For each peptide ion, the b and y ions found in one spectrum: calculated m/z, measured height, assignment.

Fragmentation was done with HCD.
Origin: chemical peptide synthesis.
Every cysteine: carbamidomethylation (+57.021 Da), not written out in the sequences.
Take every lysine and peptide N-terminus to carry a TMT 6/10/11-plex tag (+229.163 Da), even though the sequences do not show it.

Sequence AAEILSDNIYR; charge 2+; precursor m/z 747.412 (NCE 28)
picco 175.119: 35 = y1
picco 301.207: 32 = b1
picco 338.182: 6 = y2
picco 372.244: 18 = b2
picco 451.266: 3 = y3
picco 501.287: 34 = b3
picco 565.309: 100 = y4
picco 614.371: 24 = b4
picco 680.336: 5 = y5
picco 727.455: 27 = b5
picco 767.368: 13 = y6
picco 814.487: 6 = b6
picco 880.452: 13 = y7
picco 929.514: 57 = b7
picco 993.536: 14 = y8
picco 1043.557: 15 = b8
picco 1122.579: 8 = y9
picco 1156.641: 11 = b9
picco 1193.616: 16 = y10
picco 1319.704: 10 = b10

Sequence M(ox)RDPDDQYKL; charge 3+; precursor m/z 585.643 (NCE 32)
picco 132.102: 2 = y1
picco 267.157: 2 = b2^2+
picco 324.670: 53 = b3^2+
picco 430.710: 39 = b5^2+
picco 488.224: 100 = b6^2+
picco 489.360: 23 = y2
picco 552.253: 6 = b7^2+
picco 554.298: 2 = y7^2+
picco 633.785: 2 = b8^2+
picco 648.334: 2 = b3
picco 652.423: 17 = y3
picco 689.862: 9 = y9^2+
picco 780.482: 66 = y4
picco 895.509: 25 = y5
picco 1107.588: 19 = y7

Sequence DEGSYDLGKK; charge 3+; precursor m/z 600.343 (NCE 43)
picco 345.197: 72 = b1
picco 367.270: 5 = y2^2+
picco 376.276: 66 = y1
picco 395.781: 16 = y3^2+
picco 452.323: 100 = y4^2+
picco 474.240: 41 = b2
picco 509.837: 9 = y5^2+
picco 531.261: 16 = b3
picco 618.293: 35 = b4
picco 634.884: 4 = y7^2+
picco 663.395: 14 = y8^2+
picco 712.377: 6 = b9^2+
picco 727.916: 13 = y9^2+
picco 733.534: 4 = y2
picco 790.555: 13 = y3
picco 896.383: 77 = b6
picco 903.639: 4 = y4
picco 1009.468: 10 = b7
picco 1018.666: 3 = y5
picco 1066.489: 5 = b8

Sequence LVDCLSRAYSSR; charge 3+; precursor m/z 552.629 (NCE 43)
picco 175.119: 67 = y1
picco 262.151: 10 = y2
picco 343.254: 43 = b1
picco 349.183: 16 = y3
picco 413.712: 4 = y7^2+
picco 442.323: 28 = b2
picco 470.254: 4 = y8^2+
picco 512.246: 23 = y4
picco 537.302: 14 = b7^2+
picco 550.269: 69 = y9^2+
picco 557.350: 100 = b3
picco 572.821: 6 = b8^2+
picco 583.283: 40 = y5
picco 607.783: 6 = y10^2+
picco 654.353: 4 = b9^2+
picco 657.317: 11 = y11^2+
picco 697.869: 5 = b10^2+
picco 717.380: 30 = b4
picco 741.385: 12 = b11^2+
picco 830.464: 5 = b5
picco 917.496: 3 = b6

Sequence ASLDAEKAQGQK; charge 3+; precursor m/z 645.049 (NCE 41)
picco 301.207: 29 = b1
picco 376.276: 100 = y1
picco 388.239: 32 = b2
picco 501.323: 10 = b3
picco 504.334: 20 = y2
picco 559.358: 28 = y6^2+
picco 561.356: 52 = y3
picco 587.348: 27 = b7^2+
picco 616.350: 89 = b4
picco 622.866: 23 = b8^2+
picco 623.880: 13 = y7^2+
picco 659.398: 44 = y8^2+
picco 686.895: 12 = b9^2+
picco 687.387: 25 = b5
picco 689.414: 30 = y4
picco 716.912: 9 = y9^2+
picco 760.451: 31 = y5
picco 779.435: 10 = b11^2+
picco 816.430: 22 = b6
picco 816.970: 14 = y11^2+

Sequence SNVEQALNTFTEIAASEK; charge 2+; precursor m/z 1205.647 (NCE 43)
picco 317.202: 32 = b1
picco 376.276: 58 = y1
picco 431.245: 88 = b2
picco 505.318: 23 = y2
picco 530.314: 58 = b3
picco 592.350: 40 = y3
picco 659.356: 88 = b4
picco 663.387: 31 = y4
picco 734.425: 33 = y5
picco 787.415: 100 = b5
picco 847.509: 18 = y6
picco 858.452: 76 = b6
picco 971.536: 31 = b7
picco 976.551: 7 = y7
picco 1077.599: 10 = y8
picco 1085.579: 18 = b8

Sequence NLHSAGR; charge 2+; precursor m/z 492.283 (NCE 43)
picco 175.119: 62 = y1
picco 232.140: 9 = y2
picco 264.138: 2 = y5^2+
picco 303.178: 14 = y3
picco 341.198: 48 = b4^2+
picco 344.213: 88 = b1
picco 376.716: 6 = b5^2+
picco 390.210: 30 = y4
picco 405.227: 10 = b6^2+
picco 457.297: 100 = b2
picco 527.268: 28 = y5
picco 594.356: 28 = b3
picco 640.353: 18 = y6
picco 681.388: 15 = b4
picco 752.425: 6 = b5